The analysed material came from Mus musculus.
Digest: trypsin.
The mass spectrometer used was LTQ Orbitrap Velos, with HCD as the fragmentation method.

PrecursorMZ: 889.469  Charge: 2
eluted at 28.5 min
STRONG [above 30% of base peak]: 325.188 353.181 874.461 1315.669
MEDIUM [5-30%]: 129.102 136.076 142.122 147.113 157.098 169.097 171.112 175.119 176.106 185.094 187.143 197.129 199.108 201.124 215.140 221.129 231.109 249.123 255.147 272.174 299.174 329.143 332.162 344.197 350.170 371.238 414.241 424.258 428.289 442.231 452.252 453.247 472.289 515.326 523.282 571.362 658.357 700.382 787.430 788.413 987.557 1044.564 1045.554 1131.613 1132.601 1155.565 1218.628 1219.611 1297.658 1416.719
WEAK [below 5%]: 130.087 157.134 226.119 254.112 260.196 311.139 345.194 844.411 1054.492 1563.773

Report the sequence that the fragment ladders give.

For precursor m/z 889.469 and charge 2+: neutral mass 1776.923 Da.

We read the y series from the C-terminus, starting from water plus a proton (19.018):
y1 175.119: +156.101 = R
y2 272.174: +97.055 = P
y3 371.238: +99.064 = V
y4 472.289: +101.051 = T
y5 571.362: +99.073 = V
y7 787.430: +216.068 = a mass that would fit D + T, or E + S
y8 874.461: +87.031 = S
y9 987.557: +113.096 = L/I
y10 1044.564: +57.007 = G
y11 1131.613: +87.049 = S
y12 1218.628: +87.015 = S
y13 1315.669: +97.041 = P
y14 1416.719: +101.050 = T
y15 1563.773: +147.054 = F
What is left from the last y ion to MH+: 214.16 = an unassigned stretch

That gives (214.16 Da)FTPSSGLS(216.068 Da)VTVPR; these steps do not settle the rest. Each L may be isoleucine.

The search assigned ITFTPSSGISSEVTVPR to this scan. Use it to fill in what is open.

214.16: IT, 214.132 by calculation
216.068: SE, 216.075 by calculation
The peptide's calculated mass is 1776.926 Da.

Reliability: very high
Matched peaks: 175.12 is y(1)+ +R, 272.17 is y(2)+ +P, 371.24 is y(3)+ +V, 472.29 is y(4)+ +T, 571.36 is y(5)+ +V, 787.43 is y(7)+ +SE, 874.46 is y(8)+ +S, 987.56 is y(9)+ +I, 1044.56 is y(10)+ +G, 1131.61 is y(11)+ +S, 1218.63 is y(12)+ +S, 1315.67 is y(13)+ +P, 658.36 is y(13)++, 1416.72 is y(14)+ +T, 1563.77 is y(15)+ +F, 215.14 is b(2)+ +IT, 255.15 is y(2)-NH3+, 1297.66 is y(13)-H2O+, 197.13 is b(2)-H2O+, 344.20 is b(3)-H2O+, 187.14 is a(2)+, 157.10 is internal PS-CO, 171.11 is internal GI, 185.09 is internal PS, 199.11 is internal TP, 201.12 is internal IS, 221.13 is internal TF-CO, 249.12 is internal TF, 329.14 is internal PSSG, 332.16 is internal TFT-H2O, 350.17 is internal TFT, 442.23 is internal PSSGI